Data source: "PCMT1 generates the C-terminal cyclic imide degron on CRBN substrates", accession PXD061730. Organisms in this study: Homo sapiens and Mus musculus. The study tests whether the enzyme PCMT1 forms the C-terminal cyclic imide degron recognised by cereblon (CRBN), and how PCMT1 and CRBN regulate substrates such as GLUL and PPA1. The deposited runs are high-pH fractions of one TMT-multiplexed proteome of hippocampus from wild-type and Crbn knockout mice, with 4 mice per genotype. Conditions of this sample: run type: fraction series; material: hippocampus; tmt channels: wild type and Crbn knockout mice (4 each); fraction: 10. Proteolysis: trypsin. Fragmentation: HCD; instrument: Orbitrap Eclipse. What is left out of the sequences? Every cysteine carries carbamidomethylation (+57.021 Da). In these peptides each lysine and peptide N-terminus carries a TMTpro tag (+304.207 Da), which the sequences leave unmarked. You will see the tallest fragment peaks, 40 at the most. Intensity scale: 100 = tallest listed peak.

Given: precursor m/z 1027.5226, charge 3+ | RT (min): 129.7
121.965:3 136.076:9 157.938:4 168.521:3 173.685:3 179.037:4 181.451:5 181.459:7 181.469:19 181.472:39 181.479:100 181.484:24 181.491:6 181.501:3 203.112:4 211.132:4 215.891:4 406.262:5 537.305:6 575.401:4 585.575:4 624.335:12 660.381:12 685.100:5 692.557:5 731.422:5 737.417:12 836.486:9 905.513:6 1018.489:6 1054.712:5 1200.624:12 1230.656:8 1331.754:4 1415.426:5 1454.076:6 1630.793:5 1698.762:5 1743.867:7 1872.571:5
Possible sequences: {"TMSIVSYNHLGNNDGQNLSAPLQFR": "confident, 99%"}
PTMs: only the fixed ones
Intensity explained: 29%
Protein match: Inositol-3-phosphate synthase 1 (Isyna1, Q9JHU9)
Position in protein: 326-350
Protein's organism: Mus musculus
Neutral mass: 3079.546 Da
Residues the ladder does not order: S6-N8, G11-D14, G15-Q16, N17-S19, P21-R25
Ion assignments:
121.965 3 ?
136.076 9 imm. Y
157.938 4 ?
168.521 3 ?
173.685 3 ?
179.037 4 ?
181.451 5 ?
181.459 7 ?
181.469 19 ?
181.472 39 ?
181.479 100 ?
181.484 24 ?
181.491 6 ?
181.501 3 ?
203.112 4 ?
211.132 4 ?
215.891 4 ?
406.262 5 b1
537.305 6 b2
575.401 4 ?
585.575 4 ?
624.335 12 b3
660.381 12 y5
685.100 5 ?
692.557 5 ?
731.422 5 y6
737.417 12 b4
836.486 9 b5
905.513 6 b6-H2O
1018.489 6 b16++
1054.712 5 ?
1200.624 12 b8
1230.656 8 y11
1331.754 4 ?
1415.426 5 ?
1454.076 6 ?
1630.793 5 y15
1698.762 5 ?
1743.867 7 y16
1872.571 5 ?